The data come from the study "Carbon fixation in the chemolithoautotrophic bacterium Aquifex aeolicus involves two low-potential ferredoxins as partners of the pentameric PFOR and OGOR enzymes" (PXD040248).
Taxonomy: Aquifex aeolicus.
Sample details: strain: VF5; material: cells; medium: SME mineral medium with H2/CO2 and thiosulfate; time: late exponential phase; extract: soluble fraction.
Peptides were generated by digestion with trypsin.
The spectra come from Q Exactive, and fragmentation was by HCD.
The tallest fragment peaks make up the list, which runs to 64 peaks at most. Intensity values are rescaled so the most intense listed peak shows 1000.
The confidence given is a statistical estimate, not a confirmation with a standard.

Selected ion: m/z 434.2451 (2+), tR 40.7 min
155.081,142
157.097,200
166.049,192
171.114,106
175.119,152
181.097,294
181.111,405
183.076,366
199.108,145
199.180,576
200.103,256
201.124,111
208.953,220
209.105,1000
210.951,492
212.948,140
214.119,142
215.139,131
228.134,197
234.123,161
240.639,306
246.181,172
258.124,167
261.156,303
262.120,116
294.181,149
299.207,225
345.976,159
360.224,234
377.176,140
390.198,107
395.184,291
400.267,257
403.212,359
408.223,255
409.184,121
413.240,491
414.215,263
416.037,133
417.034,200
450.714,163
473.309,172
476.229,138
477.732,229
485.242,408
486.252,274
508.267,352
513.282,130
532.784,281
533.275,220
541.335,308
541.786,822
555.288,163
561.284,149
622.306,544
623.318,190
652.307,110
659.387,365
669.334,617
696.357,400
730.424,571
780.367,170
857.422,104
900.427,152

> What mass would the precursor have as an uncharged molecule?
The value is 866.476 Da, the product of (m/z − 1.00728) and 2.

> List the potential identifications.
HAWINVK - confident

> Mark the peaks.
{"246.181": "y2", "360.224": "y3", "473.309": "y4", "659.387": "y5", "730.424": "y6", "209.105": "b2", "395.184": "b3", "508.267": "b4", "622.306": "b5", "377.176": "b3-H2O", "181.111": "a2", "414.215": "internal WIN", "513.282": "internal WINV"}

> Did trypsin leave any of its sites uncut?
Missed cleavages: none.

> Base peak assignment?
m/z 209.105 is due to b2, that is, the first 2 residues (HA), charge 1+.

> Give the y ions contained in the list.
y2, y3, y4, y5 and y6.